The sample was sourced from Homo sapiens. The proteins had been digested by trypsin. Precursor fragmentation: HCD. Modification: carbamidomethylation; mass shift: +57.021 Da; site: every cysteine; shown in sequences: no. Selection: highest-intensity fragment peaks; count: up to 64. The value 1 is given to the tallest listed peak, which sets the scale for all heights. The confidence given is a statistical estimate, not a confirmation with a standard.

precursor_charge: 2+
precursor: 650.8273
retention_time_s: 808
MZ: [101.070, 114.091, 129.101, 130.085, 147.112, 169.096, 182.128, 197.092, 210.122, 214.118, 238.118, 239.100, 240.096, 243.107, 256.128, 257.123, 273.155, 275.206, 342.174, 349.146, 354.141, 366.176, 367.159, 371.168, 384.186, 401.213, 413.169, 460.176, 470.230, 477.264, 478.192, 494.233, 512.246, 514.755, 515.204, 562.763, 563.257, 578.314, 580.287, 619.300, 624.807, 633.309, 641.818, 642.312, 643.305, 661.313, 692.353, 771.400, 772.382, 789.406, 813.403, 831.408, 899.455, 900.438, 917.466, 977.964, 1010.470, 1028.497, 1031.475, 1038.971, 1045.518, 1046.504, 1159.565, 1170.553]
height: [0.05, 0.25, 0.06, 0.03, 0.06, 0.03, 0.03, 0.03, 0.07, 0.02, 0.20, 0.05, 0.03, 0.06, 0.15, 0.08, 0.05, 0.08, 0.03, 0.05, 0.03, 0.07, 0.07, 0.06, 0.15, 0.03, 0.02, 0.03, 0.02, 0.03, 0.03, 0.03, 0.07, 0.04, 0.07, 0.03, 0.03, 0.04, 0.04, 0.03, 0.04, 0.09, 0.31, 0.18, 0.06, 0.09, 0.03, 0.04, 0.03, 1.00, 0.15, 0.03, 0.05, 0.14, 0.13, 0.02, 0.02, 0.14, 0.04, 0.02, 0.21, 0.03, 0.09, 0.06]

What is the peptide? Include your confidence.
[Acetyl]-VNQQPNTSDKK - confident

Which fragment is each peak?
101.070 (imm Q); 114.091 (a1); 129.101 (y1-H2O); 130.085 (y1-NH3); 147.112 (y1); 238.118 (b2-H2O); 239.100 (b2-NH3); 243.107 (internal NQ); 256.128 (b2); 257.123 (internal QQ); 275.206 (y2); 366.176 (b3-H2O); 367.159 (b3-NH3); 371.168 (internal NQQ); 384.186 (b3); 477.264 (y4); 494.233 (b4-H2O); 512.246 (b4); 514.755 (y9-NH3 2+); 515.204 (internal PNTSD); 578.314 (y5); 580.287 (y10 2+); 641.818 (precursor-H2O 2+); 642.312 (precursor-NH3 2+); 643.305 (internal PNTSDK); 692.353 (y6); 771.400 (y7-H2O); 772.382 (y7-NH3); 789.406 (y7); 899.455 (y8-H2O); 900.438 (y8-NH3); 917.466 (y8); 1028.497 (y9-NH3); 1045.518 (y9); 1159.565 (y10)

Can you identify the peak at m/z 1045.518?
What appears at m/z 1045.518 is y9, namely the last 9 residues (QQPNTSDKK), charge 1+.

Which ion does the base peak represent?
m/z 789.406 is y7: the last 7 residues (PNTSDKK), charge 1+.

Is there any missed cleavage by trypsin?
1, on the C-terminal side of K10.